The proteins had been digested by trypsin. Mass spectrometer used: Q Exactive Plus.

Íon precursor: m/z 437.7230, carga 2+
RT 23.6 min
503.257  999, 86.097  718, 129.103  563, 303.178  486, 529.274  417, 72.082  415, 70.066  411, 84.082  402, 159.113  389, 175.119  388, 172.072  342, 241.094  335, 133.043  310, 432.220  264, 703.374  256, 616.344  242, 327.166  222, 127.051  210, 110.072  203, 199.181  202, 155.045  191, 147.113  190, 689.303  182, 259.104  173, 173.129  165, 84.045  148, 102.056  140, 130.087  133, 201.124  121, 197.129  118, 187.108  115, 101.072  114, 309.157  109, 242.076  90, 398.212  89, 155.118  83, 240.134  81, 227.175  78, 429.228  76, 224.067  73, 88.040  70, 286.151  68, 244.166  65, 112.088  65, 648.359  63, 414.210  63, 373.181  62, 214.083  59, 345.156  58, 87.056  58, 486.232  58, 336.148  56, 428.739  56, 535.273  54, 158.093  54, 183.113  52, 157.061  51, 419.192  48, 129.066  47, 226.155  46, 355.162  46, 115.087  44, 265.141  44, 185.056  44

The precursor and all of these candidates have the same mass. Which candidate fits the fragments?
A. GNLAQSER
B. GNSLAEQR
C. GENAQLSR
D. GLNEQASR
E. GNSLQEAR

B, sequence GNSLAEQR.

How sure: confident
Ion assignments: Imm-E-H2O at 84.045; Imm-L/I at 86.097; Imm-N at 87.056; Imm-Q at 101.072; Imm-E at 102.056; Imm-R-NH3 at 112.088; b2-NH3 at 155.045; y1-NH3 at 158.093; b2 at 172.072; int. SL-CO at 173.129; y1 at 175.119; int. SL-H2O at 183.113; int. SL at 201.124; b3-H2O at 241.094; b3-NH3 at 242.076; b3 at 259.104; y2-NH3 at 286.151; y2 at 303.178; b4-NH3 at 355.162; y3-H2O at 414.210; y3 at 432.220; y4-NH3 at 486.232; y4 at 503.257; y5 at 616.344; y6 at 703.374